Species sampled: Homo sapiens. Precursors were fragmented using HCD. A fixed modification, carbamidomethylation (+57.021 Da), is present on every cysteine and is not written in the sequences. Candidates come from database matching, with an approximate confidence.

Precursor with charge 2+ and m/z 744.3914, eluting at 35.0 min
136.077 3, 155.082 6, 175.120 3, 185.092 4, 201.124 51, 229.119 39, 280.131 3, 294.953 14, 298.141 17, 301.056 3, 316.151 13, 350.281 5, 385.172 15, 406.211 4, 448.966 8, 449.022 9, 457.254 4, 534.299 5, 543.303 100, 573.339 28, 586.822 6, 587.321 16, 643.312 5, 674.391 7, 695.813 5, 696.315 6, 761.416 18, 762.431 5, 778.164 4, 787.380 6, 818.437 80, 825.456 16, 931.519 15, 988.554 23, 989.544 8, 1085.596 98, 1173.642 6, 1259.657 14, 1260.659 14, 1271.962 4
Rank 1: DISSPGLGSTPLTSR
Confidence in the match: 0.99
Could also be: none close
Chemical formula: C62H106N18O24; Calculated mass: 1486.7627 Da; Bonds covered: 10 of 14; Neutral mass: 1486.768 Da; Stretches of unproven order: D1-I2, P11-S14
Annotated peaks:
int(PG): 155.082
y1: 175.120
int(SP): 185.092
a2: 201.124
b2: 229.119
b3-H2O: 298.141
b3: 316.151
b4-H2O: 385.172
y9-H2O++: 457.254
y11-H2O++: 534.299
y11++: 543.303
y5: 573.339
y12++: 586.822
y6: 674.391
y7: 761.416
y8: 818.437
y9: 931.519
y10: 988.554
y11: 1085.596
y13: 1259.657
y13 iso1: 1260.659